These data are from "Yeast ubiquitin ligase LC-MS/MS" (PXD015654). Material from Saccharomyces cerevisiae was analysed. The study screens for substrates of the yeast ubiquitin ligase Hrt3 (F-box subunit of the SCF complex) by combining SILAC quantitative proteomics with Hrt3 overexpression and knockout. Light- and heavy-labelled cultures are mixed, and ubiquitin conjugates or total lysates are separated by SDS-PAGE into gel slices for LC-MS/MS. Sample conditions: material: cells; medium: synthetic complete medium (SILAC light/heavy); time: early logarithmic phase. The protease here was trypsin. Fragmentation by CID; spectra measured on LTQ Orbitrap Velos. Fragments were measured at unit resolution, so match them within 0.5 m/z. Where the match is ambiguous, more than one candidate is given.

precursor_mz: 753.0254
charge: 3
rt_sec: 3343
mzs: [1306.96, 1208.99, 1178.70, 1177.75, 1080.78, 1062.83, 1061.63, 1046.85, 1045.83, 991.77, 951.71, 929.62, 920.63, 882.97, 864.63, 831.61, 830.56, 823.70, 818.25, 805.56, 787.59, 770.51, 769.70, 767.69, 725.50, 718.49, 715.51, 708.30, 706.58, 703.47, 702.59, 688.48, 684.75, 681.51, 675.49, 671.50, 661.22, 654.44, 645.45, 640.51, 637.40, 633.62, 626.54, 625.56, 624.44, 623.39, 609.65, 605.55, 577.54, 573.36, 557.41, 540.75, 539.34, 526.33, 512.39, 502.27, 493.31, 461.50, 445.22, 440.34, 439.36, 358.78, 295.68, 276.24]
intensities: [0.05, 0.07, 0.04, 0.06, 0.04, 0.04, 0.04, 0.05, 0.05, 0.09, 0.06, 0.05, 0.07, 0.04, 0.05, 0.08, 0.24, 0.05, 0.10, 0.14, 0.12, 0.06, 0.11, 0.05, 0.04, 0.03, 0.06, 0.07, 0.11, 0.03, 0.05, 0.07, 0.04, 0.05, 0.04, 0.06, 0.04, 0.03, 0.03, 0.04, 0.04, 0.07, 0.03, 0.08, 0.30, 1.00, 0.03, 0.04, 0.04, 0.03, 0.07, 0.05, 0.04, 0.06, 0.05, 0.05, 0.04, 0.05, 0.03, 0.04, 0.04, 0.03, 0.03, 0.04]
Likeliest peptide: TSSWLMVDAWESLQPSYTR (confidence 0.99)
Mods: none
Calculated mass: 2256.0521 Da
Precursor mass error: +1.0 ppm
Explained intensity: 47%
Bonds covered: 8 of 18
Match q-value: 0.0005
Protein match: Nicotinamide/nicotinic acid mononucleotide adenylyltransferase 1 (NMA1, Q06178)
Measured neutral mass: 2256.054 Da
Assigned peaks:
m/z 439.36: y3
m/z 605.55: y5-H2O
m/z 623.39: y5
m/z 624.44: y5+i
m/z 706.58: b6
m/z 787.59: b7-H2O
m/z 805.56: b7
m/z 818.25: b14^2
m/z 864.63: y7
m/z 920.63: b8
m/z 951.71: y8
m/z 991.77: y16^2 or b17^2
m/z 1080.78: y9
m/z 1177.75: b10
m/z 1178.70: b10+i